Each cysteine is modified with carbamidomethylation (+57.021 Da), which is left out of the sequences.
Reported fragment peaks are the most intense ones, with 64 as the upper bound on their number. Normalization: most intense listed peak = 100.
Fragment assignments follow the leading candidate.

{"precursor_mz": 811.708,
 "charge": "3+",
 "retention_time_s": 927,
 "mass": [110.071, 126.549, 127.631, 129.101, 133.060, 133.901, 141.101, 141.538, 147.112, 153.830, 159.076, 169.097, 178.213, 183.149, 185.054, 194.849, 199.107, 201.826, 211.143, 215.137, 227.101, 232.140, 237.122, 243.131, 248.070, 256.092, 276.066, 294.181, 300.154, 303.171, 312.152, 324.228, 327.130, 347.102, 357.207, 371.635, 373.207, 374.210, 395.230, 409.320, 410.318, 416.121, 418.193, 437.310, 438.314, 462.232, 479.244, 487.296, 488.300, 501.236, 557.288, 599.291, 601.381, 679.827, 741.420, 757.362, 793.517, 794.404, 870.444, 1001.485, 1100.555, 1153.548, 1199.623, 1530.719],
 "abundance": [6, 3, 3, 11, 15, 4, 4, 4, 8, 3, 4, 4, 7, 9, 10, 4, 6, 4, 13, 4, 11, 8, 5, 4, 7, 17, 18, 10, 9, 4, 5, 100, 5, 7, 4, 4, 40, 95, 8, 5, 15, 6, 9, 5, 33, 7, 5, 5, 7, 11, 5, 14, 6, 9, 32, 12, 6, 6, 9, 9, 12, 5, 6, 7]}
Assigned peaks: 110.07 imm. H, 129.10 y1-H2O, 147.11 y1, 248.07 a2, 276.07 b2, 300.15 y4^2+, 347.10 b3, 416.12 b4-H2O, 462.23 y3, 599.29 y4, 757.36 y6, 870.44 y7, 1001.49 y8, 1100.56 y9, 1199.62 y10, 1530.72 y13
Likeliest peptide: DCASAGELVDSEVVMLSAHWEK [near certain, 99%]
PTMs: only the fixed ones; Backbone bonds with an ion: 11 of 21

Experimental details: Digestion of the proteins employed trypsin. The instrument was Orbitrap Fusion Lumos.